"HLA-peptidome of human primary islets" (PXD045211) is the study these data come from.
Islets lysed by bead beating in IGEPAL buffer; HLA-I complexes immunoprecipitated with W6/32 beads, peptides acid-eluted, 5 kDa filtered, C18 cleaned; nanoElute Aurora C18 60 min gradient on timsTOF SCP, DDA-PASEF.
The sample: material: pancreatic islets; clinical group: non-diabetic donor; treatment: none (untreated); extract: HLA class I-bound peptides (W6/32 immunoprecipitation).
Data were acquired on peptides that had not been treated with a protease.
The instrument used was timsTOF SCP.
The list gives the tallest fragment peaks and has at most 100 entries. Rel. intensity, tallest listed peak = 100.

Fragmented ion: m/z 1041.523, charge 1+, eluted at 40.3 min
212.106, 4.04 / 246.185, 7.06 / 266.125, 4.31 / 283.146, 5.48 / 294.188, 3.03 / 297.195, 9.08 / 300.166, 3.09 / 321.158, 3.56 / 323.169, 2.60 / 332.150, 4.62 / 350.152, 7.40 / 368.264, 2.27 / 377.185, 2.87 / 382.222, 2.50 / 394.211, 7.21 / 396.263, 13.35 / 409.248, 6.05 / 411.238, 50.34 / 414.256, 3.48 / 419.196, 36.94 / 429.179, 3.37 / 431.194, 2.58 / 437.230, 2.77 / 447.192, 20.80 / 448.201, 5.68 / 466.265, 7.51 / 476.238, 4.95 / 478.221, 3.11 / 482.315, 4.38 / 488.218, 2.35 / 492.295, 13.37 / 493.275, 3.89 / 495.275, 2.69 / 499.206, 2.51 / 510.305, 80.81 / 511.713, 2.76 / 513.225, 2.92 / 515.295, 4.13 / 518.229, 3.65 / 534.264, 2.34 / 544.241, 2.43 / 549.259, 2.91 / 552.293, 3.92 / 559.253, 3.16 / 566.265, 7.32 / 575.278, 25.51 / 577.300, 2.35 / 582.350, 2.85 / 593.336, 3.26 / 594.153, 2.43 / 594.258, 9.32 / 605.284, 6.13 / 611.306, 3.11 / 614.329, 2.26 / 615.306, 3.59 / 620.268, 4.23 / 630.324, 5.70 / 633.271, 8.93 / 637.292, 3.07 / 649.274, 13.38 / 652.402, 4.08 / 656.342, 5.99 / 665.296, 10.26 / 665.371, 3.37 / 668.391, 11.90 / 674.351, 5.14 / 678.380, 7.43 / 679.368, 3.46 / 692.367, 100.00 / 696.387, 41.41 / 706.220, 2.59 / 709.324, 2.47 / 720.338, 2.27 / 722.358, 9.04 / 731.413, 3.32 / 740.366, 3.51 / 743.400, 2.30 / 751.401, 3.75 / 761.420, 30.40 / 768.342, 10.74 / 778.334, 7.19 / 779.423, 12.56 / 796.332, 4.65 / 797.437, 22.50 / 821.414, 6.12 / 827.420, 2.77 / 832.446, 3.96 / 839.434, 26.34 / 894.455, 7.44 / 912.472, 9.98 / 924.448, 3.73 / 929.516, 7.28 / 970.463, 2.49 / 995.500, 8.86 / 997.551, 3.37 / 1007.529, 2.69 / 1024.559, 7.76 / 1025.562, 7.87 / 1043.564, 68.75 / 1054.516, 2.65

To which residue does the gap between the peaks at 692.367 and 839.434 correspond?
That is a gap of 147.067, so it matches phenylalanine (F) (residue mass 147.068).

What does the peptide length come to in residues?
9 residues long.

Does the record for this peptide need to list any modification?
No, nothing to report.

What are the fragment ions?
  246.185 y2
  409.248 y3
  466.265 y4
  692.367 y6
  839.434 y7
  970.463 y8
  350.152 b3
  447.192 b4
  633.271 b6
  796.332 b7
  924.448 b8
  577.300 y5-H2O
  674.351 y6-H2O
  821.414 y7-H2O
  429.179 b4-H2O
  778.334 b7-H2O
  605.284 a6
  768.342 a7
  431.194 FPEG internal
  575.278 PEGYK internal
  448.201 b4 iso1

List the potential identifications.
AMFPEGYKV (99%)

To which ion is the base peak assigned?
You are looking at y6 at m/z 692.367, which corresponds to the last 6 residues (PEGYKV), charge 1+.

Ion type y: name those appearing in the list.
y2, y3, y4, y6, y7 and y8.

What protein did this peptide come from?
Splicing factor 3B subunit 1 (SF3B1, O75533), residues 406 to 414.